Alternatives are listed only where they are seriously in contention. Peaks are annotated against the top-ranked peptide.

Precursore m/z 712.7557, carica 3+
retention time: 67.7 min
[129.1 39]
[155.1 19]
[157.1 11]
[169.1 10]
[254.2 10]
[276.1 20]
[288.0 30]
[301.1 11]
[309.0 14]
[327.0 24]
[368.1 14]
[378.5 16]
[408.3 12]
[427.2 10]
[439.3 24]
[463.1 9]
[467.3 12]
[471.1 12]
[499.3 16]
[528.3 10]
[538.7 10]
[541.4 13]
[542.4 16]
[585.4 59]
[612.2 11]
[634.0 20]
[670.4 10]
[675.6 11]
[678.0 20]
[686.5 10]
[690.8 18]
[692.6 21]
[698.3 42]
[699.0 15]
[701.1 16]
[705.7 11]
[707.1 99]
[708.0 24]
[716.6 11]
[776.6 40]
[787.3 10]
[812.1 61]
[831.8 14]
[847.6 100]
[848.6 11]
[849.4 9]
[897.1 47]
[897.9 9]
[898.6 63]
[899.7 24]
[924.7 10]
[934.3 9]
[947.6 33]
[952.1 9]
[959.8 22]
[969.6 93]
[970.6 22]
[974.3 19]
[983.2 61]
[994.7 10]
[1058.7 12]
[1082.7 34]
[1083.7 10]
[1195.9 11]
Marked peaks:
276.1  y2 +TR
585.4  y5 +PVI
898.6  y8 +GQK
969.6  y9 +A
1082.7  y10 +I
1195.9  y11 +L
634.0  y12^2 +A
690.8  y13^2 +L
499.3  y14^3 +D
812.1  y16^2 +AG
847.6  y17^2 +A
897.1  y18^2 +V
947.6  y19^2 +T
983.2  y20^2 +A
157.1  y1-H2O
974.3  y20-H2O^2
776.6  y15^2 or b16^2
707.1  p-H2O^3
899.7  y8 M+1
970.6  y9 M+1
1083.7  y10 M+1
Best match: K(carb)ATVAAGDLALIAGQKPVITR (about even); (carb)-KATVAAGDLALIAGQKPVITR (less likely)

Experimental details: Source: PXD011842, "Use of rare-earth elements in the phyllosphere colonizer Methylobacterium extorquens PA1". Origin (species): Methylorubrum extorquens PA1. Sample conditions: strain: PA1; material: bacterial cells. Proteolytic enzyme: trypsin. Setup: Orbitrap Fusion, HCD. The fragment scans are low resolution (about ±0.5 m/z).